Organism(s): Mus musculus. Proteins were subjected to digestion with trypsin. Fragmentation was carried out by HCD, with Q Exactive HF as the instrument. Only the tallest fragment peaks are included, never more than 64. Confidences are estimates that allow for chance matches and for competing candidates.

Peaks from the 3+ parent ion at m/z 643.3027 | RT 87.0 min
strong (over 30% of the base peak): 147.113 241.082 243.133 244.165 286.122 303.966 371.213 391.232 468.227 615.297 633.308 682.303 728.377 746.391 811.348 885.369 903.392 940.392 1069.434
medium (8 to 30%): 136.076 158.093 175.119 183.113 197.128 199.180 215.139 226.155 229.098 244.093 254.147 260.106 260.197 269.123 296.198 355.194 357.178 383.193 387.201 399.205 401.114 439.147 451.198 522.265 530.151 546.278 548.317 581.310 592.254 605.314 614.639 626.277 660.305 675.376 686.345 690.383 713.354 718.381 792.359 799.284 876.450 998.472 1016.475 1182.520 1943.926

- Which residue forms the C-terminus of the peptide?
  K = lysine.

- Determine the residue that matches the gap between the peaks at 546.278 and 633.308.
  The gap equals 87.030 and corresponds to serine (S), which has a residue mass of 87.032.

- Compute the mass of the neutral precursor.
  Neutral mass: 1926.886 Da; formula: (m/z − 1.00728) × 3.

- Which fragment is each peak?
  y1	147.113
internal LE-CO	215.139
y2-H2O	226.155
b2	229.098
internal LE	243.133
y2	244.165
b3	286.122
a4	371.213
y3	391.232
b4	399.205
internal C(+57.02)MF	439.147
b5	546.278
a6	605.314
b6-H2O	615.297
b6	633.308
y5	682.303
b7-H2O	728.377
b7	746.391
y6	811.348
y7	940.392
y8	1069.434
y9	1182.520

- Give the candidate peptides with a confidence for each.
  PMGIFSILEEEC(+57.02)MFPK
Certainty: secure, 99%

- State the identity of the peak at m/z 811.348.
  The signal at m/z 811.348 corresponds to y6, namely the last 6 residues (ECMFPK), charge 1+.

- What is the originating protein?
  Myosin-2 (Myh2, G3UW82), residues 530 to 545 (other genes whose proteins hold it: 4).